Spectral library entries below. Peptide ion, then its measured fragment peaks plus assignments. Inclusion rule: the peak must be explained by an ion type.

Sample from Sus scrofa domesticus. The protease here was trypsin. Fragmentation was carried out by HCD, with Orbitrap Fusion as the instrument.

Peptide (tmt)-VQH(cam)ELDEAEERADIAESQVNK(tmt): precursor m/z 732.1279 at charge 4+
* 110.071=7 (H immonium)
* 216.098=6 (internal SQ)
* 230.170=61 (whole tag)
* 301.243=6 (a1)
* 326.192=100 (b3^2+)
* 329.238=12 (b1)
* 376.275=36 (y1)
* 390.713=66 (b4^2+)
* 429.302=6 (a2)
* 447.255=15 (b5^2+)
* 457.297=51 (b2)
* 473.291=7 (y2-17)
* 490.318=61 (y2)
* 504.769=20 (b6^2+)
* 569.289=8 (b7^2+)
* 589.386=31 (y3)
* 603.624=15 (b13^3+)
* 664.999=5 (b15^3+)
* 700.419=8 (y4-17)
* 708.012=7 (b16^3+)
* 780.418=8 (b4)
* 794.925=8 (y12^2+)
* 804.471=7 (y5)
* 894.964=6 (y14^2+)
* 904.932=13 (b13^2+)
* 950.978=7 (y15-17^2+)
* 959.484=19 (y15^2+)
* 996.988=6 (b15^2+)
* 1016.999=11 (y16^2+)
* 1061.513=7 (b16^2+)
* 1073.540=9 (y17^2+)
* 1096.020=6 (b17-18^2+)
Reliability: strong

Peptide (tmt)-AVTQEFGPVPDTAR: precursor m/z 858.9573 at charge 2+
* 175.119=22 (y1)
* 230.170=100 (whole tag)
* 273.212=19 (a1)
* 301.207=36 (b1)
* 347.203=25 (y3)
* 372.280=5 (a2)
* 400.275=16 (b2)
* 473.328=5 (a3)
* 542.255=5 (y5-17)
* 559.282=8 (y5)
* 758.424=14 (b5)
* 812.425=7 (y8)
* 850.437=7 (precursor-17^2+)
* 905.489=7 (b6)
* 959.487=9 (y9)
* 962.510=10 (b7)
Reliability: very strong